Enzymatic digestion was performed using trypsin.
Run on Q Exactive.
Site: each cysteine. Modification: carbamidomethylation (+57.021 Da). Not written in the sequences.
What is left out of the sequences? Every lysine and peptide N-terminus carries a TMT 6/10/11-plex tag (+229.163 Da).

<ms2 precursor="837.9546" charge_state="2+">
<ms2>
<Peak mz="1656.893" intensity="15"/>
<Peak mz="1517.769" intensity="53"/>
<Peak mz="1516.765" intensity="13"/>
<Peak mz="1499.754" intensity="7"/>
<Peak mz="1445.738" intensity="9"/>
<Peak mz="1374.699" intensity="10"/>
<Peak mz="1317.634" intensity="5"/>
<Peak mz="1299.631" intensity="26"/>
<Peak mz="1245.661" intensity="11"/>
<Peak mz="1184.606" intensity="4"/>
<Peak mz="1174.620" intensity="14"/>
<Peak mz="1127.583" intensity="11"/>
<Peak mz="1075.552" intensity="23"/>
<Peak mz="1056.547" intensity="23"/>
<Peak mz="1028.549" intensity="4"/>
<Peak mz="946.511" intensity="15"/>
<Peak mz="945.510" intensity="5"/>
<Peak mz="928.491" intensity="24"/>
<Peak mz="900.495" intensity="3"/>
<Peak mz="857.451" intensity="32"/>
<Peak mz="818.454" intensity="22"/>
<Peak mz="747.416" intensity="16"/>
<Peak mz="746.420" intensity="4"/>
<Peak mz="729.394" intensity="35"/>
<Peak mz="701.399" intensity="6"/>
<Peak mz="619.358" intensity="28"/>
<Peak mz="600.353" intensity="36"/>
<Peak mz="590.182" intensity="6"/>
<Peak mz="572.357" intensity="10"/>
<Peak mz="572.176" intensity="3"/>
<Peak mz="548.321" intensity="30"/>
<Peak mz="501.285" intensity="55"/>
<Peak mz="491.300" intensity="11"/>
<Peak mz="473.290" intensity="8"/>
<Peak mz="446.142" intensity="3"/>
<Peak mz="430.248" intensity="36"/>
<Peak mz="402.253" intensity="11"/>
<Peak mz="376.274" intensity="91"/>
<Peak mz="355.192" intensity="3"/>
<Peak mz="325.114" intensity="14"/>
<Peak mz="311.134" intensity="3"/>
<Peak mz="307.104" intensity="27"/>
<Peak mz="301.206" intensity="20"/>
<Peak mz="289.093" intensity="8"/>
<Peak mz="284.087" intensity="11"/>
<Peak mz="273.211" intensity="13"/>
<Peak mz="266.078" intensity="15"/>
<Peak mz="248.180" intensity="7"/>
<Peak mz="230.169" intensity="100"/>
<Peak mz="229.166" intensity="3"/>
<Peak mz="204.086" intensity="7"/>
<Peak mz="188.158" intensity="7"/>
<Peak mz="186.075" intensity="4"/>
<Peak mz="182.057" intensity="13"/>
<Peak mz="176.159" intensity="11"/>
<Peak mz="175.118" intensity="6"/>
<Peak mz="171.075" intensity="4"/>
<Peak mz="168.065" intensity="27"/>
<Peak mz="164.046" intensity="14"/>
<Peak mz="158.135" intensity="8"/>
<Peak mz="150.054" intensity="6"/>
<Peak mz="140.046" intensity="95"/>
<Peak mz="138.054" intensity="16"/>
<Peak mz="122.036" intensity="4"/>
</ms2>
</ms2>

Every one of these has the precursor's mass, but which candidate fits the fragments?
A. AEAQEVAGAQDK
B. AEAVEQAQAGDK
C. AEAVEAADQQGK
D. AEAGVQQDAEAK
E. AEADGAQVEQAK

Candidate B. b and y ion matches: 16 for A, 22 for B, 12 for C, 8 for D and 8 for E.

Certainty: firm, 99%
Identified fragments: 230.169: whole tag; 273.211: a1; 301.206: b1; 376.274: y1; 402.253: a2; 430.248: b2; 473.290: a3; 491.300: y2; 501.285: b3; 548.321: y3; 572.357: a4; 600.353: b4; 619.358: y4; 701.399: a5; 729.394: b5; 747.416: y5; 818.454: y6; 857.451: b6; 900.495: a7; 928.491: b7; 946.511: y7; 1028.549: a8; 1056.547: b8; 1075.552: y8; 1127.583: b9; 1174.620: y9; 1184.606: b10; 1245.661: y10; 1299.631: b11; 1374.699: y11